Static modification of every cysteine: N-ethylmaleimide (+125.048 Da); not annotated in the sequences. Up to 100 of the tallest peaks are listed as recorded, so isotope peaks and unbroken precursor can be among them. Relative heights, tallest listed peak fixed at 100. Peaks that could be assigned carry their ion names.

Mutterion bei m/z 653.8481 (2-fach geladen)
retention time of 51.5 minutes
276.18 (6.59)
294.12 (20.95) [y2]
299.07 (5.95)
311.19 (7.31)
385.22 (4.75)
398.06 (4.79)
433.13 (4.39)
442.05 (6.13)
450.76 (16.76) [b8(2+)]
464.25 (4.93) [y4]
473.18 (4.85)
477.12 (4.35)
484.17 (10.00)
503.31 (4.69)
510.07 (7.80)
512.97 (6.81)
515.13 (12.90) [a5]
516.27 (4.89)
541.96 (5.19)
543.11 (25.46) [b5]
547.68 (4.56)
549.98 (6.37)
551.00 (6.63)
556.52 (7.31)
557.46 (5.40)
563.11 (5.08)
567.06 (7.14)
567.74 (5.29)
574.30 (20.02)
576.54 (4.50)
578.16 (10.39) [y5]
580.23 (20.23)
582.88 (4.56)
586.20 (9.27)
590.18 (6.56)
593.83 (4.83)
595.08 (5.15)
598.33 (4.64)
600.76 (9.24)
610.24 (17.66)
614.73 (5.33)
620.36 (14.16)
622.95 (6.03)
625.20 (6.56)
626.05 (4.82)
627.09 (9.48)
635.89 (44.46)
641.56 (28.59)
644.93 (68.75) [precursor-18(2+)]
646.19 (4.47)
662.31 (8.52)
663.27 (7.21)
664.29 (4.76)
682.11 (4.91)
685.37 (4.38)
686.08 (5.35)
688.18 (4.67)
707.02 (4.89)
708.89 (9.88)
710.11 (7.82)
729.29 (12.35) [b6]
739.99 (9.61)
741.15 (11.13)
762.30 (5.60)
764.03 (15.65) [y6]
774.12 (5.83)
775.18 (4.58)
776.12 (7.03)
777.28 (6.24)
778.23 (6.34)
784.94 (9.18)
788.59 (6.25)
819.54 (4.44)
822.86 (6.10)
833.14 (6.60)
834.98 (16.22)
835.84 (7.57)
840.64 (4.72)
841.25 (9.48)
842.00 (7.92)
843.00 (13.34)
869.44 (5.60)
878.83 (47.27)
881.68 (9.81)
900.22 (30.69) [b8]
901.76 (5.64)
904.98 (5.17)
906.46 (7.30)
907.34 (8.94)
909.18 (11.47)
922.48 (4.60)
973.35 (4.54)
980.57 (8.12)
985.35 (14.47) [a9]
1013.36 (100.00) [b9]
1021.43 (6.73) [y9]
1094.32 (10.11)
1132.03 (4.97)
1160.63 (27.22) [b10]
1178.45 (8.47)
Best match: RESGIWNGIFK
Confidence: almost certain
Mods: none
Monoisotopic mass: 1305.6830 Da
Precursor mass error: -1.0 ppm
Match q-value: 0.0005
Measured neutral mass: 1305.682 Da
Stretches of unproven order: R1-E2, S3-I5

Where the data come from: Enzymatic digestion was performed using trypsin. MS/MS on Orbitrap Fusion Lumos, fragmentation by CID. Fragments were measured at unit resolution, so match them within 0.5 m/z.